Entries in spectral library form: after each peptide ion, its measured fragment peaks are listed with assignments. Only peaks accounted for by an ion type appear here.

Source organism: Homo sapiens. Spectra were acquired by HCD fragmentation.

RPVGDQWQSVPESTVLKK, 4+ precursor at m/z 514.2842
129.103   20% y1-H2O
130.087   5% y1-NH3
147.113   10% y1
159.092   71% imm W
159.112   20% internal SV-CO
187.108   5% internal SV
198.088   6% internal QS-H2O
199.108   8% internal PE-CO
216.098   6% internal QS
227.103   15% internal PE
242.187   5% internal LK
254.162   10% b2
275.209   7% y2
314.135   5% internal PES
315.143   4% internal QW
353.230   15% b3
388.293   8% y3
410.252   7% b4
411.700   5% b7-NH3²⁺
420.212   9% b7²⁺
442.269   7% y8-H2O²⁺
451.272   100% y8²⁺
484.241   5% b8²⁺
487.362   6% y4
500.806   4% y9²⁺
525.280   64% b5
544.324   5% y10²⁺
588.409   5% y5
599.347   20% y11-H2O²⁺
599.843   25% y11-NH3²⁺
625.344   7% a6
627.338   7% internal PESTVL
635.331   4% b6-H2O
653.339   82% b6
675.441   22% y6
804.486   12% y7
811.418   8% a7
839.418   11% b7
901.538   64% y8
1087.643   6% y10
Estimated confidence: 0.99